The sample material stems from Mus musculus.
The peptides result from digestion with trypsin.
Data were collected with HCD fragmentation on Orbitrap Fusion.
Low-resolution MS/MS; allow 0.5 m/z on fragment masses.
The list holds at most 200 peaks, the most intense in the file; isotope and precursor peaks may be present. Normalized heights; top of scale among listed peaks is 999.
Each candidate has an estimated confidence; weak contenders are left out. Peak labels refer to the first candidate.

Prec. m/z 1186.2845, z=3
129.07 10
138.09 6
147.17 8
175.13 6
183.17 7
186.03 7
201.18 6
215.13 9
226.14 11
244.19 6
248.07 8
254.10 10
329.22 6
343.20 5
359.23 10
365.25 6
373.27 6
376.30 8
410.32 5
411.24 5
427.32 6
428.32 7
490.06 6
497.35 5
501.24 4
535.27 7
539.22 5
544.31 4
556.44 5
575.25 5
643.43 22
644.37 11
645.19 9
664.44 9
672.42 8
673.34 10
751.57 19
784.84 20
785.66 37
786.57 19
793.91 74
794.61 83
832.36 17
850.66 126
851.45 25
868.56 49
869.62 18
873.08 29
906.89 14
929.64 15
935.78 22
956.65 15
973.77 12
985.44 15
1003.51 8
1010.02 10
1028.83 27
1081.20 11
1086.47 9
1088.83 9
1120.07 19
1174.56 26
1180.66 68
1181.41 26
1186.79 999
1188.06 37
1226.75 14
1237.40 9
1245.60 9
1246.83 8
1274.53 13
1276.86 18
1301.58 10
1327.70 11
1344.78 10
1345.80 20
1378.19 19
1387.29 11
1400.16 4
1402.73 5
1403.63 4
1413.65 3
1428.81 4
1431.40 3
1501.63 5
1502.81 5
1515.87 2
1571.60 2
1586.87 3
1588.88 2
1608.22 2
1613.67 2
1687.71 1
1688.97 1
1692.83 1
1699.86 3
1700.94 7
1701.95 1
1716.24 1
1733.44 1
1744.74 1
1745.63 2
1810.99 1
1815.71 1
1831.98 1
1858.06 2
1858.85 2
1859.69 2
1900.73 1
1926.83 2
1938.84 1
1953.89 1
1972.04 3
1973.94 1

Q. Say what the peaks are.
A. 147.17 -> y(1) +K | 248.07 -> y(2) +T | 376.30 -> y(3) +Q | 643.43 -> y(6) +PAV | 868.56 -> y(8) +PK | 1226.75 -> y(11) +TEQ | 1327.70 -> y(12) +T | 1428.81 -> y(13) +T | 1515.87 -> y(14) +S | 1699.86 -> y(16) +PS | 850.66 -> y(16)²⁺ | 906.89 -> y(17)²⁺ +L | 935.78 -> y(18)²⁺ +G | 985.44 -> y(19)²⁺ +V | 1028.83 -> y(20)²⁺ +S | 1276.86 -> y(25)²⁺ | 1378.19 -> y(27)²⁺ +SD | 956.65 -> y(28)³⁺ +I | 1120.07 -> y(33)³⁺ | 201.18 -> b(2) +LS | 359.23 -> b(4) +AS | 575.25 -> b(6) +SE | 1274.53 -> b(12) | 1402.73 -> b(14) +AG | 1501.63 -> b(15) +V | 751.57 -> b(15)²⁺ | 794.61 -> b(16)²⁺ +S | 873.08 -> b(18)²⁺ +VG | 1858.06 -> b(19) +L | 929.64 -> b(19)²⁺ | 129.07 -> y(1)-H2O | 183.17 -> b(2)-H2O | 254.10 -> b(3)-H2O | 428.32 -> b(5)-H2O | 672.42 -> b(7)-H2O | 244.19 -> a(3) | 1180.66 -> precursor-H2O³⁺ | 644.37 -> y(6) 13C | 869.62 -> y(8) 13C | 1403.63 -> b(14) 13C | 1502.81 -> b(15) 13C

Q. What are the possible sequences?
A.
1. LSASSEDISDRLAGVSVGLPSSTTTEQPKPAVQTK (confident)

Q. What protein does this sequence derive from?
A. Mitogen-activated protein kinase kinase kinase 1 (Map3k1, P53349), residues 912 to 946.

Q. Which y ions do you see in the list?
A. y1, y2, y3, y6, y8, y11, y12, y13, y14, y16, y17, y18, y19, y20, y25, y27, y28 and y33.

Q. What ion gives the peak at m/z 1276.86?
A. What appears at m/z 1276.86 is y(25)²⁺, namely the last 25 residues (RLAGVSVGLPSSTTTEQPKPAVQTK), charge 2+.